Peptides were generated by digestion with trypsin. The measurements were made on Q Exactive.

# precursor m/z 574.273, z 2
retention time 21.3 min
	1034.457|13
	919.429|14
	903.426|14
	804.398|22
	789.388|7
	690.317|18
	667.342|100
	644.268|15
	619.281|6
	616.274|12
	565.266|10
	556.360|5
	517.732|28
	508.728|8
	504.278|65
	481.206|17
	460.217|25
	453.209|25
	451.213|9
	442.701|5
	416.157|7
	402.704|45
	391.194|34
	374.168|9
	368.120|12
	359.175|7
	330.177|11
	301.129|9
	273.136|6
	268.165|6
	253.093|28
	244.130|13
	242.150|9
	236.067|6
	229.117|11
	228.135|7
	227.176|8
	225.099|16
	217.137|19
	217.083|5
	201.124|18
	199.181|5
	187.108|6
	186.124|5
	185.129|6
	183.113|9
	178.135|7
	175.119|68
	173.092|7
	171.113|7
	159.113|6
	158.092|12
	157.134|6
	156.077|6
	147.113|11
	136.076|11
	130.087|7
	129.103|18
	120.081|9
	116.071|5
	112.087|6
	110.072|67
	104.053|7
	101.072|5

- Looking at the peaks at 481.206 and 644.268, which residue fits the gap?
  The gap comes to 163.062. The residue that fits is tyrosine (Y), residue mass 163.063.

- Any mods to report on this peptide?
  No, nothing to report.

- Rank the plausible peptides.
  LDDHYISER
Confidence in the match: near certain, 99%
Also possible: none in contention

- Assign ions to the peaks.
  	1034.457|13 y8
	919.429|14 y7
	903.426|14 unknown
	804.398|22 y6
	789.388|7 unknown
	690.317|18 unknown
	667.342|100 y5
	644.268|15 b5
	619.281|6 unknown
	616.274|12 a5
	565.266|10 p-H2O^2
	556.360|5 unknown
	517.732|28 y8^2
	508.728|8 y8-H2O^2
	504.278|65 y4
	481.206|17 b4
	460.217|25 y7^2
	453.209|25 a4
	451.213|9 y7-H2O^2
	442.701|5 unknown
	416.157|7 internal-DHY
	402.704|45 y6^2
	391.194|34 y3
	374.168|9 y3-NH3
	368.120|12 internal-DDH
	359.175|7 unknown
	330.177|11 unknown
	301.129|9 internal-HY
	273.136|6 internal-HY-CO
	268.165|6 unknown
	253.093|28 internal-DH
	244.130|13 y4-NH3^2
	242.150|9 unknown
	236.067|6 unknown
	229.117|11 b2
	228.135|7 unknown
	227.176|8 unknown
	225.099|16 internal-DH-CO
	217.137|19 unknown
	217.083|5 internal-SE
	201.124|18 a2
	199.181|5 unknown
	187.108|6 unknown
	186.124|5 unknown
	185.129|6 unknown
	183.113|9 unknown
	178.135|7 unknown
	175.119|68 y1
	173.092|7 unknown
	171.113|7 unknown
	159.113|6 unknown
	158.092|12 y1-NH3
	157.134|6 unknown
	156.077|6 unknown
	147.113|11 unknown
	136.076|11 Imm-Y
	130.087|7 unknown
	129.103|18 unknown
	120.081|9 unknown
	116.071|5 unknown
	112.087|6 Imm-R-NH3
	110.072|67 Imm-H
	104.053|7 unknown
	101.072|5 unknown

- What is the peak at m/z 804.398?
  What appears at m/z 804.398 is y6, namely the last 6 residues (HYISER), charge 1+.